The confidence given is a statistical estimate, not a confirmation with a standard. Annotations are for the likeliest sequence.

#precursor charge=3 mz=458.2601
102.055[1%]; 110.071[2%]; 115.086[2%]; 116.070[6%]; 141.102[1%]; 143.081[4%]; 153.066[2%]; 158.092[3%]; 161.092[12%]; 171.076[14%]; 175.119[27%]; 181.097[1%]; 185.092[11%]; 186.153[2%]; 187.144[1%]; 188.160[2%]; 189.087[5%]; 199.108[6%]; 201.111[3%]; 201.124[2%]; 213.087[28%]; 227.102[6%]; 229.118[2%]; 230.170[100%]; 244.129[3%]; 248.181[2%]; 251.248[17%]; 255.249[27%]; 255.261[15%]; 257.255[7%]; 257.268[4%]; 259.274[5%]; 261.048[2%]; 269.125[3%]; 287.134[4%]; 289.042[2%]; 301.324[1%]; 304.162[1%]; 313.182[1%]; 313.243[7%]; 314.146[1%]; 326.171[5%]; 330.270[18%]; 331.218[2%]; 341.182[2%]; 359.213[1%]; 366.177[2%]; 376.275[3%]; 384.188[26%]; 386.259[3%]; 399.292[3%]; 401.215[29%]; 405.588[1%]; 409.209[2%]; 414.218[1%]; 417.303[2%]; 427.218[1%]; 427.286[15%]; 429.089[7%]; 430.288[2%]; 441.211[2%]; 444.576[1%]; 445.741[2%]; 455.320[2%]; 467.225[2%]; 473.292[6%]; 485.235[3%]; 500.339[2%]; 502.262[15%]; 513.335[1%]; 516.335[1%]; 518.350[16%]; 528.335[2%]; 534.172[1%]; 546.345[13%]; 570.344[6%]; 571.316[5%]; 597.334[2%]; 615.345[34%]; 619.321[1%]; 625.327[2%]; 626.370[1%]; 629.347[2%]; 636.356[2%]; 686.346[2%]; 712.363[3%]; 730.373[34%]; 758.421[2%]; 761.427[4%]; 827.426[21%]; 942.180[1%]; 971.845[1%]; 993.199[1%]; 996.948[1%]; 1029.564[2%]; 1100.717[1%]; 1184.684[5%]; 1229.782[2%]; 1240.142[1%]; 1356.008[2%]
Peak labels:
- y1, 175.119
- y2, 304.162
- y3, 401.215
- y3 2+, 201.111
- y4, 502.262
- y5, 615.345
- y6, 730.373
- y7, 827.426
- y7 2+, 414.218
- y8, 1184.684
- y9 2+, 636.356
- b2, 189.087
- b3, 546.345
- b5, 758.421
- y1-NH3, 158.092
- y2-NH3, 287.134
- y3-NH3, 384.188
- y4-NH3, 485.235
- y5-H2O, 597.334
- y6-H2O, 712.363
- b2-H2O, 171.076
- b3-H2O, 528.335
- b4-NH3, 626.370
- a2, 161.092
- a3, 518.350
- internal TP-H2O, 181.097
- internal PD-CO, 185.092
- internal TP, 199.108
- internal DL-CO, 201.124
- internal PD, 213.087
- internal PE, 227.102
- internal DL, 229.118
- internal PDL, 326.171
- internal PDLT, 427.218
- internal K[+229.1629]P, 455.320
- internal K[+229.1629]PD, 570.344
- immonium E, 102.055
- whole tag, 230.170
Possible peptides:
1) TSK[+229.1629]PDLTPER (99%)
PTMs: a TMT 6/10/11-plex tag on K3 | Elemental formula: C56[13C]4H102N15[15N]O20 | Error: +1.7 ppm | Bond coverage: 9 of 9 | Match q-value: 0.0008 | Organism: Cyprinodon variegatus | Precursor neutral mass: 1371.758 Da | Order not shown by the fragments: none

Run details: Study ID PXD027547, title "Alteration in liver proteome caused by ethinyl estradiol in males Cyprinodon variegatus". The sample under study is from Cyprinodon variegatus. Experimental condition: run type: fraction series; material: liver; sex: male; TMT mix: 5 ethinyl estradiol 100 ng/L pools and 5 solvent control (DMSO) pools; time: 7 days exposure. The proteins were cleaved with trypsin. MS/MS acquired on LTQ Orbitrap Elite.